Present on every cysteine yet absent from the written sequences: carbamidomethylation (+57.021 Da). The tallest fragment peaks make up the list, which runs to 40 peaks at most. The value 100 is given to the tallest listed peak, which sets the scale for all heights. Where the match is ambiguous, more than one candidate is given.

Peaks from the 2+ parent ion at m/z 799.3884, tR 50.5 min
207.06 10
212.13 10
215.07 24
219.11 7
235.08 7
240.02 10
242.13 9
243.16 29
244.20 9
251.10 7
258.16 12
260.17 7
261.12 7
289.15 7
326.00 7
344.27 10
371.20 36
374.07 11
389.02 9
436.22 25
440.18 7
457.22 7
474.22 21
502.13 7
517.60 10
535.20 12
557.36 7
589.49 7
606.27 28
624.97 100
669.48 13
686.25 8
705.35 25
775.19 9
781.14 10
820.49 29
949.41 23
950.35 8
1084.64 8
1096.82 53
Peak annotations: 215.07 a2, 243.16 b2, 289.15 y2, 371.20 b3, 436.22 y3, 474.22 a4, 502.13 b4, 535.20 y4, 589.49 y5-17, 606.27 y5, 669.48 y11-18(2+), 705.35 y6, 820.49 y7, 949.41 y8, 950.35 y8 isotope, 1096.82 y9
Best match: LEQMFEDVAVFNR
Conf.: 0.99
Formula: C71H108N18O22S | Monoisotopic mass: 1596.7606 Da | Mass error: +1.0 ppm | Protein match: Putative thiamine pyrophosphate-containing protein YdaP (ydaP, P96591) | Species: Bacillus subtilis | Observed mass: 1596.762 Da | Order not shown by the fragments: L1-E2, N12-R13

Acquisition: Source species: Bacillus subtilis subsp. subtilis NCIB 3610 = ATCC 6051 = DSM 10. Sample conditions: strain: NCIB 3610; material: pellicle biofilm cells; time: 32 h. Proteins were proteolysed with trypsin. The experiment used HCD for fragmentation. Fragment tolerance: 0.5 m/z.